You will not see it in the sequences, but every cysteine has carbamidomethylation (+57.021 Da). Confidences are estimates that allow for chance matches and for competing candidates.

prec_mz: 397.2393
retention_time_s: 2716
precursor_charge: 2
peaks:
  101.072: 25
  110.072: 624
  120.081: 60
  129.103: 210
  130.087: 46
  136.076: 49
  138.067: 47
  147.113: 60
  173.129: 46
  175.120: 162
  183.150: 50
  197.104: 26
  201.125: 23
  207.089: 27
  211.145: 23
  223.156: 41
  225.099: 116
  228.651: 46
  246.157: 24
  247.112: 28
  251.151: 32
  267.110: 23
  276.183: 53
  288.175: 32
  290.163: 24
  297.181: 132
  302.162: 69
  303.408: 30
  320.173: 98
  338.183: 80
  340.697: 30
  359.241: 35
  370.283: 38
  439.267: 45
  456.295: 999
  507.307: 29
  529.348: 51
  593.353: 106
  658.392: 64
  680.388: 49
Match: LSHPIAR [99%]
Elemental formula: C35H60N12O9
Mass error: +4.3 ppm
Share of listed intensity explained: 73%
Backbone bonds with an ion: 6 of 6
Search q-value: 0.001
Source protein: GM14349p (anon-WO0153538.36, Q9VAC1)
Position in protein: 38-44
Species: Drosophila melanogaster
Precursor neutral mass: 792.464 Da
Termini: one end was not made by the enzyme
Stretches of unproven order: none
Matched peaks:
175.120 y1+
246.157 y2+
359.241 y3+
456.295 y4+
228.651 y4++
593.353 y5+
297.181 y5++
680.388 y6+
340.697 y6++
201.125 b2+
338.183 b3+
439.267 y4-NH3+
320.173 b3-H2O+
173.129 a2+
183.150 internal-PI-CO
197.104 internal-SH-CO
207.089 internal-SH-H2O
211.145 internal-PI
225.099 internal-SH
110.072 imm(H)

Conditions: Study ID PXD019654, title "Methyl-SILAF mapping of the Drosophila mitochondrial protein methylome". Origin (species): Drosophila melanogaster. For digestion, trypsin was used. The method of fragmentation was HCD.